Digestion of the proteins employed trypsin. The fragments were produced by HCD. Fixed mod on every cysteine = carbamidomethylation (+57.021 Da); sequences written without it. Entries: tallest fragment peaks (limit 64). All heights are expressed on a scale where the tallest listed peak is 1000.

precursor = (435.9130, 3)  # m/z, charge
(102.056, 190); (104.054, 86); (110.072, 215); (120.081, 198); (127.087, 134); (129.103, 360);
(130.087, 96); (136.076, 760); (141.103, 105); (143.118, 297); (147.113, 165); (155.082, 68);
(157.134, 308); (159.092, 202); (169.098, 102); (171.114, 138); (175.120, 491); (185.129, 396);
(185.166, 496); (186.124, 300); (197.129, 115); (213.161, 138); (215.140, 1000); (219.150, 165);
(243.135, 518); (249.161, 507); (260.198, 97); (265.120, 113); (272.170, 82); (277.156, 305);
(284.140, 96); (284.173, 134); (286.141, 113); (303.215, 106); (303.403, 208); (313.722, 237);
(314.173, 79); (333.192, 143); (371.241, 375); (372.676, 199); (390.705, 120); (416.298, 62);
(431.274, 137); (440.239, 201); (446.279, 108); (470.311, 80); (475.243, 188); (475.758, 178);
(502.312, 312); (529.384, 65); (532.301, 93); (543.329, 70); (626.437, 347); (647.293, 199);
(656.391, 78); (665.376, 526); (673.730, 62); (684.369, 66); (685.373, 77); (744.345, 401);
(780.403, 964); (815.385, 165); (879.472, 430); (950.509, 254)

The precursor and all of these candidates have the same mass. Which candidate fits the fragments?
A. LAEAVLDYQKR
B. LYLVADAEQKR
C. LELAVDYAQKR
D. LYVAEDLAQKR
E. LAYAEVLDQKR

Answer: C
Matches (b and y ions) = 5 for A, 4 for B, 14 for C, 5 for D and 4 for E.

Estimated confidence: very strong
Annotation: 102.056 = E immonium, 136.076 = Y immonium, 143.118 = int AV-28, 157.134 = int LA-28, 171.114 = int AV, 175.120 = y1, 185.129 = int LA, 215.140 = a2, 243.135 = b2, 286.141 = int AVD, 303.215 = y2, 314.173 = int ELA, 333.192 = y5(2+), 390.705 = y6(2+), 431.274 = y3, 440.239 = y7(2+), 475.758 = y8(2+), 502.312 = y4, 532.301 = y9(2+), 665.376 = y5, 780.403 = y6, 879.472 = y7, 950.509 = y8